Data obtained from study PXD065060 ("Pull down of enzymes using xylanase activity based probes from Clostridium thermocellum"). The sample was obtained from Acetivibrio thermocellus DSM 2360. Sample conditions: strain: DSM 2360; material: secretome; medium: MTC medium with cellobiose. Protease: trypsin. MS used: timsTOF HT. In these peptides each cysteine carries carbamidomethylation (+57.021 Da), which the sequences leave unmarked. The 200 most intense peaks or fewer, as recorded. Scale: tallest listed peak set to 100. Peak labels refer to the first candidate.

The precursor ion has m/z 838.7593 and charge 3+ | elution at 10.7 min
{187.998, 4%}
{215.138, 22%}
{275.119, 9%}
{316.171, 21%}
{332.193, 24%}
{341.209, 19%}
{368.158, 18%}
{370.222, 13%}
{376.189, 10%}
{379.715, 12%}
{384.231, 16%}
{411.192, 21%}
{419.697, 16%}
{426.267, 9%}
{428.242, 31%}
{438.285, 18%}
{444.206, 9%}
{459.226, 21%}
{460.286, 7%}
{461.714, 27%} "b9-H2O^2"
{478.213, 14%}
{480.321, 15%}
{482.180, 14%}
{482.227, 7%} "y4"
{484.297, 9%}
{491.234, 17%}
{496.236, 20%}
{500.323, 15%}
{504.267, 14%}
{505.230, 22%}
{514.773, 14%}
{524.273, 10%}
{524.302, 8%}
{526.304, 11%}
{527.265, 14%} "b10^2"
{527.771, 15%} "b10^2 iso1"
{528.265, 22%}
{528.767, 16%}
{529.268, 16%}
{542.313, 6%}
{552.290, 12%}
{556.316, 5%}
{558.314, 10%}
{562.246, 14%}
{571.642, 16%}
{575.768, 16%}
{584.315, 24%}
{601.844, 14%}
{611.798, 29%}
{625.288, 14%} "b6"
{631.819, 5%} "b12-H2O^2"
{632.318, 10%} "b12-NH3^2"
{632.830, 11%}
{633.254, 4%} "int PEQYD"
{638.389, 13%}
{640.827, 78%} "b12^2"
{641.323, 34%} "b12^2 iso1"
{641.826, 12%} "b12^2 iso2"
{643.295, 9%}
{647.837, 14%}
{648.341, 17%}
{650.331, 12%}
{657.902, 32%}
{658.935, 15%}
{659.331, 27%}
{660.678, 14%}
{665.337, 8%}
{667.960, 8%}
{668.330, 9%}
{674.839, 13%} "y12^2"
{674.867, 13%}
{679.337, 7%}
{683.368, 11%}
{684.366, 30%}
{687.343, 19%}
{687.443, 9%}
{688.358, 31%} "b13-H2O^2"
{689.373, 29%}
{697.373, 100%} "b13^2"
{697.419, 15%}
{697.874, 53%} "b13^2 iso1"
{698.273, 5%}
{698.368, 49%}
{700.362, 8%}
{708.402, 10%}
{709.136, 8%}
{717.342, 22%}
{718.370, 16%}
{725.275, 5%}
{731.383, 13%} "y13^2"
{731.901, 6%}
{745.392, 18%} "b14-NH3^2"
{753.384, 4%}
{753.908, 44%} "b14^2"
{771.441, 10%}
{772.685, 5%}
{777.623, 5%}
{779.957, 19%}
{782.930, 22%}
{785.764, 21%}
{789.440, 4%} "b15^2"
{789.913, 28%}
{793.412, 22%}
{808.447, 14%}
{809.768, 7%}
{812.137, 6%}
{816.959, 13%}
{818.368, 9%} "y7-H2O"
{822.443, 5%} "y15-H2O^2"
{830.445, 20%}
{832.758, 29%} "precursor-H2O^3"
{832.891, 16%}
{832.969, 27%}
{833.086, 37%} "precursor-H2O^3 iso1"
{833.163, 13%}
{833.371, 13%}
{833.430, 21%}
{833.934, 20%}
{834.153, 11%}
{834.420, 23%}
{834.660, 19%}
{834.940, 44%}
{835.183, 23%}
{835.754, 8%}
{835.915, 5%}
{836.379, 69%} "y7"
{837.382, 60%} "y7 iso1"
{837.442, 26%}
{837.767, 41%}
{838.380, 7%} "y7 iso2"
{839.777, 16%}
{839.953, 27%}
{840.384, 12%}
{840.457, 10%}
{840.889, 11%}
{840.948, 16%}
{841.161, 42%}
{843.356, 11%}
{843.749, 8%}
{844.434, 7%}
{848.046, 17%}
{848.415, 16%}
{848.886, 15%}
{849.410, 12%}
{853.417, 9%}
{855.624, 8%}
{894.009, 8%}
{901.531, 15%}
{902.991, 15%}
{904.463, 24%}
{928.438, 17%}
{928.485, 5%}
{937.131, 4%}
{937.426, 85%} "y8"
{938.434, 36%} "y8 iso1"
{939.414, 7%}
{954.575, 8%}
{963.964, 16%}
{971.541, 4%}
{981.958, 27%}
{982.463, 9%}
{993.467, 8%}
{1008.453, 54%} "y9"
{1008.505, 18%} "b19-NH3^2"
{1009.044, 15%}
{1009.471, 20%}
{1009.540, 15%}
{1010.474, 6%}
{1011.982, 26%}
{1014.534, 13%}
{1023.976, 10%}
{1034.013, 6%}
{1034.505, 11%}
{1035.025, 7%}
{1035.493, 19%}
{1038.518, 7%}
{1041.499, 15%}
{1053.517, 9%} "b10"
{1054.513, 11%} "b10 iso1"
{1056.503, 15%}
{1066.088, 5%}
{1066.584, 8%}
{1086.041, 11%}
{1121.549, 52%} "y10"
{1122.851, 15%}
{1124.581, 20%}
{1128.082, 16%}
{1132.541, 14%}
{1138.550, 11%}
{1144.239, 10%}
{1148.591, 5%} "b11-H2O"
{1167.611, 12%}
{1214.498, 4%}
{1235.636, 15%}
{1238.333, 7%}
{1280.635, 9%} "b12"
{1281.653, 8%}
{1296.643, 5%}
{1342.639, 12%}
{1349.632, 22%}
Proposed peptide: TSHDAIEVSLINLIATPEQYDGK (90%)
Modifications: none | Theoretical neutral mass: 2513.2649 Da | Error: -3.5 ppm | Explained intensity: 29% | Bonds covered: 9 of 22 | Source protein: Uncharacterized protein (Cthe_1372, A3DF75) | Position in protein: 42-64 | Organism: Acetivibrio thermocellus | Measured neutral mass: 2513.256 Da | Order not shown by the fragments: T1-I6, E7-L10, P17-Q19, Y20-K23